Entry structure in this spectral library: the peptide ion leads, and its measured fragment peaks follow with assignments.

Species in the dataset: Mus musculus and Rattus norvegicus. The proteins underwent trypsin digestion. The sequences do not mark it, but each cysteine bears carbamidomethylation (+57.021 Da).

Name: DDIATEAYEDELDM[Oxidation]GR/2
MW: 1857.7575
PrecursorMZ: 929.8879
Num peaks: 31
101.4952 19
101.6589 20
107.6270 19
113.9965 16
129.1033 17
164.3458 20
212.8325 25
231.0597 30 b2
232.1384 28 y2
284.1238 27 int ATE-H2O
302.1346 35 int ATE
315.1777 46 y3-CH4SO
316.1518 28 a3
344.1441 100 b3
379.1750 40 y3
415.1788 27 b4
494.2044 25 y4
787.3592 30 y7-CH4SO
851.3587 29 y7
917.3973 32
980.3994 32 y8
1079.4645 50 y9-CH4SO
1080.4597 50 y9-CH4SO 13C
1143.4377 26
1144.4460 50
1147.5983 22
1151.4952 30
1214.4895 26 y10
1215.5115 41
1280.5643 33
1344.5667 30
Confidence: 99%

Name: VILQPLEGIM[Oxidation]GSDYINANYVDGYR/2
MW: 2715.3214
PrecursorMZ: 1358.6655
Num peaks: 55
101.0713 8 imm Q
108.1802 5
130.5471 4
131.1177 11
138.0550 5
159.5574 4
163.8778 5
175.1185 14 y1
183.1488 20 int PL-CO
185.1648 66 a2
204.0873 5
211.1437 21 int PL
213.1599 100 b2
242.1493 41 int LQ
310.2120 7
326.2435 35 b3
339.2000 8 int LQP
340.1862 24 int PLE
343.2711 12
355.2325 11 int ILQ
383.2231 8
395.2033 90 y3
423.2963 7
440.2617 6
451.2178 5
454.2987 11 b4
482.2972 17
508.2390 8
510.2250 24 y4
510.3020 6
551.3576 5 b5
609.2965 17 y5
657.3235 7 int PLEGIM[Oxidation]
772.3584 14 y6
793.4846 5 b7
867.8192 6
886.3999 17 y7
957.4347 17 y8
964.5828 5
1054.4716 6 y9-NH3
1071.4872 25 y9
1072.4858 28 y9 13C
1101.0367 8
1132.5212 12
1133.0057 21
1184.5782 9 y10
1185.5616 13
1187.5143 7 y21-NH3²⁺
1347.6219 12 y11
1348.6281 17 y11 13C
1463.6528 7
1607.7083 16
1690.7416 8
2146.1619 6
2440.6118 6
Confidence: 99%